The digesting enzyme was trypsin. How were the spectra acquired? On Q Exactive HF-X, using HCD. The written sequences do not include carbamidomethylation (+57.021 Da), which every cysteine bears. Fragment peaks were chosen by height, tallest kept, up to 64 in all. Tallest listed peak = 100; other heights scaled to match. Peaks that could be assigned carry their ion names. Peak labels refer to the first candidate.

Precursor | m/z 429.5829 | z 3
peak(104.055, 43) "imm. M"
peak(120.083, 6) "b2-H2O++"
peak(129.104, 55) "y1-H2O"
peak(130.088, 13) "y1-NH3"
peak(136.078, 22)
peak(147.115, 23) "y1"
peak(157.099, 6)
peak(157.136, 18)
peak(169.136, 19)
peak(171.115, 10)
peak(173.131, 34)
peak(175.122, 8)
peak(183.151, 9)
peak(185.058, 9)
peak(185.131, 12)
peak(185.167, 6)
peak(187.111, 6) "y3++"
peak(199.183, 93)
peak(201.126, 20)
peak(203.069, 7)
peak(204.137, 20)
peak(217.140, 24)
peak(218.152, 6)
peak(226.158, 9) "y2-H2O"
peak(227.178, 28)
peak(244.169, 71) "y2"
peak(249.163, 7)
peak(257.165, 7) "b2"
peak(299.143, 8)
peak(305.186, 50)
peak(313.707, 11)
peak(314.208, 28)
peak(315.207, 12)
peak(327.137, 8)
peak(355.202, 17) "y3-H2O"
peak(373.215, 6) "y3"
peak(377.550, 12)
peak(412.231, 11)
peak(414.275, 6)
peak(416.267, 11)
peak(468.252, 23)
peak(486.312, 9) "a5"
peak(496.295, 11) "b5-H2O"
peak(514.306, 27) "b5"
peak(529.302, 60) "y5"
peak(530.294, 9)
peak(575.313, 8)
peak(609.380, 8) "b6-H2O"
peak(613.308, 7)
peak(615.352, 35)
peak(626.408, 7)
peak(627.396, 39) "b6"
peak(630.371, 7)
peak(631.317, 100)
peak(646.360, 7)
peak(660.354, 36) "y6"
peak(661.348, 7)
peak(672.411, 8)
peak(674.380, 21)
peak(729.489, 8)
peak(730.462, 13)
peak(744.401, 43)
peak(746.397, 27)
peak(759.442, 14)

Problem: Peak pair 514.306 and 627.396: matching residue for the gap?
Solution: gap=113.090; residue=leucine or isoleucine (L/I); residue mass=113.084

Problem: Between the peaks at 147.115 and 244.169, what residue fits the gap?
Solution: With a residue mass of 97.053, proline (P) matches the gap of 97.054.

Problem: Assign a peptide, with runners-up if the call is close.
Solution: KQVASIMGVEPK 99%
Another precursor seems to contribute: ILYYTGK (2+), giving y2 = 204.137 | b2 = 227.178 | y3 = 305.186 | y4 = 468.252 | y5 = 631.317 | y6 = 744.401